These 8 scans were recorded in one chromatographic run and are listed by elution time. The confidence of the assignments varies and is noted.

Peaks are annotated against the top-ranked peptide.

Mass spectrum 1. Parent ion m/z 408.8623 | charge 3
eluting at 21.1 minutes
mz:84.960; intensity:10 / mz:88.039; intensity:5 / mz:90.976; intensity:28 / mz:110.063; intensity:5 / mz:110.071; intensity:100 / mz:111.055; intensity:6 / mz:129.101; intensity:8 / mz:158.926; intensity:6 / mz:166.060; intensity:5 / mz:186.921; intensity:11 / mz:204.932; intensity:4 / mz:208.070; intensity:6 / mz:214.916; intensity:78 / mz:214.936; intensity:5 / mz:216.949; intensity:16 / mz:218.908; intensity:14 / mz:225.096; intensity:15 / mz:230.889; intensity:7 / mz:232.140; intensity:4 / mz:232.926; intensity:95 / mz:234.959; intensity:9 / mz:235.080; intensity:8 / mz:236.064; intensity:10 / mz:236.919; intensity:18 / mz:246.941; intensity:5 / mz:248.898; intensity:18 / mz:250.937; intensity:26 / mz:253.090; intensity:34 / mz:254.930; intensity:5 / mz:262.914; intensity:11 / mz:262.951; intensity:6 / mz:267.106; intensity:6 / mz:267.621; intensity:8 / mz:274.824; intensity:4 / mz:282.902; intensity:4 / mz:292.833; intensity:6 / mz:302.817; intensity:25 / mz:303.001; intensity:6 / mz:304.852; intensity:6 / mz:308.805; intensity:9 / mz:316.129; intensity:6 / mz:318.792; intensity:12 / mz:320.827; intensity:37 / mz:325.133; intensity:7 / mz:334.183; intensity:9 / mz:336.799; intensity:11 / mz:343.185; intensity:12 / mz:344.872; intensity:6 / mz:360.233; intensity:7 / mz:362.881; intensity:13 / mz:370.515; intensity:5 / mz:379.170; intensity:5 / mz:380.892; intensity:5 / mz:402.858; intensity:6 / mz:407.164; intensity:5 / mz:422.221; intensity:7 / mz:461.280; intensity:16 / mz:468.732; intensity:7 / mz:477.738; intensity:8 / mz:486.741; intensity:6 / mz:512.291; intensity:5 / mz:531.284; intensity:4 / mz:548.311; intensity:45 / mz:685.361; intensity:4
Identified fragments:
a1: 88.039
immonium H: 110.071
a2: 225.096
y2: 232.140
b2-H2O: 235.080
b2: 253.090
y6-H2O 2+: 334.183
y6 2+: 343.185
y3: 360.233
y10 3+: 370.515
prec-H2O 3+: 402.858
y8 2+: 422.221
y4: 461.280
y9-H2O 2+: 477.738
y9 2+: 486.741
y5-NH3: 531.284
y5: 548.311
y6: 685.361
Suggested sequence: DHEGTHSTKRG
Reliability: secure
Competing matches: n/a
Modifications: none
Mass error: +0.6 ppm
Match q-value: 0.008
Order not fixed by the main ion series: G4-T5, R10-G11

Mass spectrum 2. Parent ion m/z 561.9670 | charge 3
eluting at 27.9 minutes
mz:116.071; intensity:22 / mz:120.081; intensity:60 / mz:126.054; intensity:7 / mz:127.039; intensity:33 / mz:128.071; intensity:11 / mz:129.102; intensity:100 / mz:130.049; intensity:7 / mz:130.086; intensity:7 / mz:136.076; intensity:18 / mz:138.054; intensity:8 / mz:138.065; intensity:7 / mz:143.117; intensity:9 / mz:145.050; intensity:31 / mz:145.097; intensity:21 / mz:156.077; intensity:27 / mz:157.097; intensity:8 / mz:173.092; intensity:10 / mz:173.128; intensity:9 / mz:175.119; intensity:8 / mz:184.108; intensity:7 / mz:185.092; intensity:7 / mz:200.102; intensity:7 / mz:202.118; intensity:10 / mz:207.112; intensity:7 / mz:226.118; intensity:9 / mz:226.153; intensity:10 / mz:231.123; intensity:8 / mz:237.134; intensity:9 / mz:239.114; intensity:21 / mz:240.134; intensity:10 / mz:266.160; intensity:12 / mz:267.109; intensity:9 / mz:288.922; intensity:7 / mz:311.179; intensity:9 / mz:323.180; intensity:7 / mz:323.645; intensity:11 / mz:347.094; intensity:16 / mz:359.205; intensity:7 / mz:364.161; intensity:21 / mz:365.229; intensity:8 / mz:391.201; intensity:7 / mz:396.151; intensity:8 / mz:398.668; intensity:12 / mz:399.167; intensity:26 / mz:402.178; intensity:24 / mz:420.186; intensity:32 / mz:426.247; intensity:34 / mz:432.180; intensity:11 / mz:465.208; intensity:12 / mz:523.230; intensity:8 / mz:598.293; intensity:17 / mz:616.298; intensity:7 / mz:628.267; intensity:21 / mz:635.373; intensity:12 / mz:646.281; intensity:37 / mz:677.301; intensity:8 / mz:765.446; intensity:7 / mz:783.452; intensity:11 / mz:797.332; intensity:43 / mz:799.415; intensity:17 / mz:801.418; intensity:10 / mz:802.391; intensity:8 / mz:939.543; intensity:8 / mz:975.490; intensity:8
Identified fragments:
immonium F: 120.081
immonium Y: 136.076
b2: 266.160
y5 2+: 323.645
internal-PEH: 364.161
b3: 365.229
y3-H2O: 402.178
y3: 420.186
internal-PEHT: 465.208
y5-H2O: 628.267
y5: 646.281
b7-H2O: 765.446
b7: 783.452
b9: 939.543
Suggested sequence: KHVLFGTVGVPEHTY
Reliability: probable
Competing matches: n/a
Modifications: none
Mass error: +0.7 ppm
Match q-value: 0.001
Order not fixed by the main ion series: K1-H2, L4-T7, V8-G9, P11-E12, H13-Y15

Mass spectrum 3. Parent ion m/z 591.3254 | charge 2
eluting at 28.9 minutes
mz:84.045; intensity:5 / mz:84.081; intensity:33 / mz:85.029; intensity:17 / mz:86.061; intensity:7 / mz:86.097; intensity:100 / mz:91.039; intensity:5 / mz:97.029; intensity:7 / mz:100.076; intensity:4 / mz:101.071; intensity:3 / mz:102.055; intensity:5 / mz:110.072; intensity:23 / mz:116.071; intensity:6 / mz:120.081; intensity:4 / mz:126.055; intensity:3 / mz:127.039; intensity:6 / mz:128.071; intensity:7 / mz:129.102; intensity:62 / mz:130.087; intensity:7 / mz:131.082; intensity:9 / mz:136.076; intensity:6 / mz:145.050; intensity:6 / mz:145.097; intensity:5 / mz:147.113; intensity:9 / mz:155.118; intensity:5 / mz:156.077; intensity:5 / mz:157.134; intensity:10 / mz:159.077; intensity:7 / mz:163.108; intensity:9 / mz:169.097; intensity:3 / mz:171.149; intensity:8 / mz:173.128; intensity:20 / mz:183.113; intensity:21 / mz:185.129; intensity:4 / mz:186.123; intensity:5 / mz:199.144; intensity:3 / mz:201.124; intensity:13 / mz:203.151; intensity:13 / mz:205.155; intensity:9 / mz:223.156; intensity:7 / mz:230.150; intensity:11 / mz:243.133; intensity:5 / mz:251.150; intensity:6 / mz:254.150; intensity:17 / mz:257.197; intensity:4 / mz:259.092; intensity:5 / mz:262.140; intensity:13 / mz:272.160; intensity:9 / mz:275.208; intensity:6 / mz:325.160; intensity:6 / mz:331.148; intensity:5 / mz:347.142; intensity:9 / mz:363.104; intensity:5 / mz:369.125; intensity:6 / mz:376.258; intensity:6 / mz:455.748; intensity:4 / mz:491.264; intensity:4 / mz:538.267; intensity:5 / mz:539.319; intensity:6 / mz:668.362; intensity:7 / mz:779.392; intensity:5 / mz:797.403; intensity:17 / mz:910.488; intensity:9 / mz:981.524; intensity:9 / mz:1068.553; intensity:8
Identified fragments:
immonium E-H2O: 84.045
immonium K-NH3: 84.081
immonium L/I: 86.097
immonium E: 102.055
y1-H2O: 129.102
y1-NH3: 130.087
internal-SA-CO: 131.082
immonium Y: 136.076
y1: 147.113
internal-AL-CO: 157.134
internal-SA: 159.077
a2: 173.128
b2-H2O: 183.113
internal-AL: 185.129
b2: 201.124
internal-TK: 230.150
internal-LE: 243.133
b3-H2O: 254.150
y2-H2O: 257.197
internal-EE: 259.092
b3: 272.160
y2: 275.208
y3: 376.258
y7 2+: 455.748
y8 2+: 491.264
y4: 539.319
y5: 668.362
y6-H2O: 779.392
y6: 797.403
y7: 910.488
y8: 981.524
y9: 1068.553
Suggested sequence: LSALEEYTKK
Reliability: secure
Competing matches: n/a
Modifications: none
Mass error: +1.9 ppm
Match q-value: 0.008
Order not fixed by the main ion series: none

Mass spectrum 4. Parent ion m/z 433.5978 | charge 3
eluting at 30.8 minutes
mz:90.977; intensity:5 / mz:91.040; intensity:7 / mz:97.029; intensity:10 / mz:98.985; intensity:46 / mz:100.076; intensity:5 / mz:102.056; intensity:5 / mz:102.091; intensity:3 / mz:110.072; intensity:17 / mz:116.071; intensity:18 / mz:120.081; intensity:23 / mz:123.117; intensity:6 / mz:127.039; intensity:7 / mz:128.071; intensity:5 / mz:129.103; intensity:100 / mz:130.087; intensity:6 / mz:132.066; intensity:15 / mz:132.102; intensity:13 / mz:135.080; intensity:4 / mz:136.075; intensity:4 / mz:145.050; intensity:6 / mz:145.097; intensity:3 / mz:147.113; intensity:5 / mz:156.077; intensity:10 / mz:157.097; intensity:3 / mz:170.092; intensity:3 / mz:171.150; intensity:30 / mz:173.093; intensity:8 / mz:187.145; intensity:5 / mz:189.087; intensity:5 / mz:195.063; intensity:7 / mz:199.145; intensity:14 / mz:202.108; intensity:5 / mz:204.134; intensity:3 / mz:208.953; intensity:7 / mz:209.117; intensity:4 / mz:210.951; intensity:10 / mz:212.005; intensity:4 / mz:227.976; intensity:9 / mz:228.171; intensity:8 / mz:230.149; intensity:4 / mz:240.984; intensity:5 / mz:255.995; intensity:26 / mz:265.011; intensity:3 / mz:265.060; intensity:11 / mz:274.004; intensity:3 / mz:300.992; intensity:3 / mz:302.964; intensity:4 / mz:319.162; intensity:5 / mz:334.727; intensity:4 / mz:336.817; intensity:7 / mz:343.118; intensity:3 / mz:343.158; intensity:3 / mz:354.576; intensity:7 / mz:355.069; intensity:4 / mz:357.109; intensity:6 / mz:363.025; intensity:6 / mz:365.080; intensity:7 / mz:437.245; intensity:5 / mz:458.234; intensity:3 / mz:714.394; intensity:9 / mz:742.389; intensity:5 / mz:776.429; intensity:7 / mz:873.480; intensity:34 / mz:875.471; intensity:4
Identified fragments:
y1: 132.102
a2: 171.150
b2: 199.145
y9 2+: 437.245
y8: 776.429
y9: 873.480
Suggested sequence: VVVKPSSTRGGVL
Reliability: probable
Competing matches: n/a
Modifications: none
Mass error: -0.2 ppm
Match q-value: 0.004
Order not fixed by the main ion series: V3-K4, S6-V12

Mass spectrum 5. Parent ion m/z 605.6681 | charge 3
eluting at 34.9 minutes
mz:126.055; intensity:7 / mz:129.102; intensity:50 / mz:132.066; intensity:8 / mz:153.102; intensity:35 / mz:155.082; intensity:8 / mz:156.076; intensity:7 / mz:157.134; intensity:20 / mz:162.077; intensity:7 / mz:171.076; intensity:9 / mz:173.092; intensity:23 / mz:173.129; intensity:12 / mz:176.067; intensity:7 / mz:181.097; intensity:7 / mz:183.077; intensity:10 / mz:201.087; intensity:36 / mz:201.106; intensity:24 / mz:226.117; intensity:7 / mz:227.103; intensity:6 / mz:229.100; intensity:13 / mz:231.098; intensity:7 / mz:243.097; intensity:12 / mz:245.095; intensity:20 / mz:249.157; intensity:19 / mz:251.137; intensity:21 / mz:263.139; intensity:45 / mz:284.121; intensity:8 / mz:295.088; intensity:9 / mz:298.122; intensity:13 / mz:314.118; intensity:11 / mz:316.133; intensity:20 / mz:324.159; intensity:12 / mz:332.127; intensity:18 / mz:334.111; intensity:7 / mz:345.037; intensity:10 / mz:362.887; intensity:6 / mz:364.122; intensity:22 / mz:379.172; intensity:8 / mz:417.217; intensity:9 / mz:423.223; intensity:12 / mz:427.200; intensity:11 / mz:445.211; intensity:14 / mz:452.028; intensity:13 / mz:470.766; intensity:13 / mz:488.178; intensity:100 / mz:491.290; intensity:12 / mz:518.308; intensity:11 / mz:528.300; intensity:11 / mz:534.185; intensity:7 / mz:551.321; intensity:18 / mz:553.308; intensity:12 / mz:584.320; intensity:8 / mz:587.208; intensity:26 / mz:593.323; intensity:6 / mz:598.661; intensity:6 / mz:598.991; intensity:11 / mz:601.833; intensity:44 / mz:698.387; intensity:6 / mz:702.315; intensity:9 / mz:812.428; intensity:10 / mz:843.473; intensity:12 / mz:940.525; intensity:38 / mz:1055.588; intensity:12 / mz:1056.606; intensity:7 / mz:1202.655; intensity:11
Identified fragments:
a2: 157.134
y2: 263.139
y9 2+: 553.308
y10-NH3 2+: 593.323
y10 2+: 601.833
y10: 1202.655
Suggested sequence: AIPMSIPPEVKFNKPF
Reliability: uncertain
Competing matches: n/a

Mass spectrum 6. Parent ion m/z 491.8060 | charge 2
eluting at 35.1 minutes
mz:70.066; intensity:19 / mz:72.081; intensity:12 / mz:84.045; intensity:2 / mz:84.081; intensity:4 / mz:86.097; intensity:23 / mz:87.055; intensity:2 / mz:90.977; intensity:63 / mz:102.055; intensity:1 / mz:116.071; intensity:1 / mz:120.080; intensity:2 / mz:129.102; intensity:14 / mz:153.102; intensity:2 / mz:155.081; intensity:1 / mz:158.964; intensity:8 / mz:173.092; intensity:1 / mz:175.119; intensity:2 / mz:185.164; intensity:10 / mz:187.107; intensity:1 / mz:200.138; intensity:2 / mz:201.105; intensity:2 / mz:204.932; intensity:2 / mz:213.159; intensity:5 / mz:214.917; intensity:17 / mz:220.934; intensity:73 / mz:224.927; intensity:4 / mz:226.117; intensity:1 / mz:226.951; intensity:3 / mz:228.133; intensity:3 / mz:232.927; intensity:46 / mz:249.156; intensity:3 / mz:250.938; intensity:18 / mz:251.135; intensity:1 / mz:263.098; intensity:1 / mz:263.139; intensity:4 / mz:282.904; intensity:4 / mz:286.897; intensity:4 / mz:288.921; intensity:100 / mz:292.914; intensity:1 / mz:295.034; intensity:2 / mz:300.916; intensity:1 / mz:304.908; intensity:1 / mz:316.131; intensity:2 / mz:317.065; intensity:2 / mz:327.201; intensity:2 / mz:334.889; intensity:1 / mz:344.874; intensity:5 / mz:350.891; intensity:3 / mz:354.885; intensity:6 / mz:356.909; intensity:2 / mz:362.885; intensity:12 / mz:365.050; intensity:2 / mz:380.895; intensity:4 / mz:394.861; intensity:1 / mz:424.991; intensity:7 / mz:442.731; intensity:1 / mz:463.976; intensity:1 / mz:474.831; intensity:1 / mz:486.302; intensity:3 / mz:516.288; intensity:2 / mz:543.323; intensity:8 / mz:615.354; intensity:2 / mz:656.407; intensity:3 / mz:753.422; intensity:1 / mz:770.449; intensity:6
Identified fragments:
immonium P: 70.066
immonium V: 72.081
immonium L/I: 86.097
immonium N: 87.055
y1: 175.119
a2: 185.164
b2: 213.159
b3: 327.201
y4: 486.302
y5: 543.323
y6: 656.407
y7-NH3: 753.422
y7: 770.449
Suggested sequence: VLNLGPITR
Reliability: favoured
Competing matches: n/a

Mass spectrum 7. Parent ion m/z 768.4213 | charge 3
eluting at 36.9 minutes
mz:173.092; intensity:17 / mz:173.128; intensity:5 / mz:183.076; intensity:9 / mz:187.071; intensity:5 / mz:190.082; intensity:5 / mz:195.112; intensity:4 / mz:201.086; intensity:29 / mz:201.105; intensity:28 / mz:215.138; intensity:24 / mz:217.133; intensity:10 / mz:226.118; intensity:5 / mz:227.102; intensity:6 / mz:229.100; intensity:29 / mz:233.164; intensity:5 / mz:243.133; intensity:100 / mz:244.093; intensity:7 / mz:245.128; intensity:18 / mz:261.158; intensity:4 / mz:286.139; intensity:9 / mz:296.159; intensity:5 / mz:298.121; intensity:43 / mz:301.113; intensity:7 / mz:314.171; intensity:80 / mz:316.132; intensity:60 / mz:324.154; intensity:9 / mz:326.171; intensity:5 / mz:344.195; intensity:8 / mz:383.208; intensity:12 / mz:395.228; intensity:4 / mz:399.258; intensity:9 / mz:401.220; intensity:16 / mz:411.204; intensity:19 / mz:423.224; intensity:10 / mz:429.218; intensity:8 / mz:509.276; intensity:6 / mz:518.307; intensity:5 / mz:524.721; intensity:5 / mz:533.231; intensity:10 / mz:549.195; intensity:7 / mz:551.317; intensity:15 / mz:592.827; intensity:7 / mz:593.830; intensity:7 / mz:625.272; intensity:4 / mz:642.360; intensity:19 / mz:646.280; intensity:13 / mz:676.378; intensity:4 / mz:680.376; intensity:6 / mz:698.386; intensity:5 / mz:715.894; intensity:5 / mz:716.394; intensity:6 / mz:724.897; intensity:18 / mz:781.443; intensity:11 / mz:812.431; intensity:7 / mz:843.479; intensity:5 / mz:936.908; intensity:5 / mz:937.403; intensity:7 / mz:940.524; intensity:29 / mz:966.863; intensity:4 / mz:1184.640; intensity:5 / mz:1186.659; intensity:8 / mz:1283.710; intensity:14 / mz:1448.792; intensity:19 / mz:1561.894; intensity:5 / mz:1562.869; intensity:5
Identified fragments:
a2: 215.138
b2: 243.133
b3-H2O: 296.159
internal-PMS-H2O: 298.121
b3: 314.171
internal-PMS: 316.132
internal-PPE: 324.154
internal-PEV: 326.171
internal-PFV: 344.195
internal-SIPP: 395.228
internal-PPEV: 423.224
internal-IPMS: 429.218
y4: 509.276
internal-KFNK: 518.307
internal-PPEVK: 551.317
y11 2+: 676.378
internal-PPEVKF: 698.386
y12-H2O 2+: 715.894
y12-NH3 2+: 716.394
y12 2+: 724.897
y13 2+: 781.443
y12: 1448.792
y13: 1561.894
Suggested sequence: LEAIPMSIPPEVKFNKPFVF
Reliability: probable
Competing matches: n/a
Modifications: none
Mass error: -0.6 ppm
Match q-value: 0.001
Order not fixed by the main ion series: L1-E2, I4-S7, P10-K16, P17-F20

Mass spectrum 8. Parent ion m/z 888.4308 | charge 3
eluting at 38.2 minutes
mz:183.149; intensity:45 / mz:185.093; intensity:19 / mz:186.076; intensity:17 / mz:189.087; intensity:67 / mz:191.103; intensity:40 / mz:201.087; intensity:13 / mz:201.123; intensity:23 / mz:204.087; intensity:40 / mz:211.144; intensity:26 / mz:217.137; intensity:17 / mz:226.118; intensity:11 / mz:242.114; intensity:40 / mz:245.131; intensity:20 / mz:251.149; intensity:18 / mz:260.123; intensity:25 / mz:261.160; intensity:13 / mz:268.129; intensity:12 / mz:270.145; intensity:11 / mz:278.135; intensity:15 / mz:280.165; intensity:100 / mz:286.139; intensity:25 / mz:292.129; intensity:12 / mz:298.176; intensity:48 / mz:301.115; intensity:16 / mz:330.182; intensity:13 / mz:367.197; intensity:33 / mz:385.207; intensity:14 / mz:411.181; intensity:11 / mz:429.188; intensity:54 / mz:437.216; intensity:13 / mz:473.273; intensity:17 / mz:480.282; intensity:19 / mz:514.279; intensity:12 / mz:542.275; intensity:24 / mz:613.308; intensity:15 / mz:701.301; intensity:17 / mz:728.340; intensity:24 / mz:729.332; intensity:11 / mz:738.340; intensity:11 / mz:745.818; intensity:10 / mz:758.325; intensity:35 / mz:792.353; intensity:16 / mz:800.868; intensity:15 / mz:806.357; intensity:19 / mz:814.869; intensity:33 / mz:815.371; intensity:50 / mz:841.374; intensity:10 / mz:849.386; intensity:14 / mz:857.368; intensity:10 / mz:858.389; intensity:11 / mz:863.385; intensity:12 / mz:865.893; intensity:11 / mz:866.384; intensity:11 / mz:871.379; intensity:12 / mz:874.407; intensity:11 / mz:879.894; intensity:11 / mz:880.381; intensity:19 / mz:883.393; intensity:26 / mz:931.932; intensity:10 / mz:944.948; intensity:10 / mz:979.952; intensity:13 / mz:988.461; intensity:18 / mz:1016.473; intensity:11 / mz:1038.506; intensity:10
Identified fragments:
y2: 191.103
y3-H2O: 260.123
y3: 278.135
internal-LSP-H2O: 280.165
b2: 292.129
internal-LSP: 298.176
internal-SPLS: 385.207
b3-H2O: 411.181
b3: 429.188
internal-HLAD: 437.216
a4: 514.279
b4: 542.275
b5: 613.308
b12 2+: 701.301
b6: 728.340
b13 2+: 758.325
b14-NH3 2+: 806.357
b14 2+: 814.869
b7: 815.371
b15-NH3 2+: 879.894
b16 2+: 944.948
b17-NH3 2+: 979.952
b17 2+: 988.461
Suggested sequence: YQHLADSKNDNDNIFLSPLSISTA
Reliability: probable
Competing matches: n/a
Modifications: none
Mass error: -6.3 ppm
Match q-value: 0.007
Order not fixed by the main ion series: Y1-Q2, K8-D12, F15-L16, P18-I21, T23-A24

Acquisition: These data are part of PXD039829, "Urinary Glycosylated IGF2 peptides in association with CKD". In terms of species, the sample is from Homo sapiens. Recorded for this sample: material: urine; method: CE-MS/MS, Orbitrap Velos, positive mode, HCD. Protease digestion: not performed.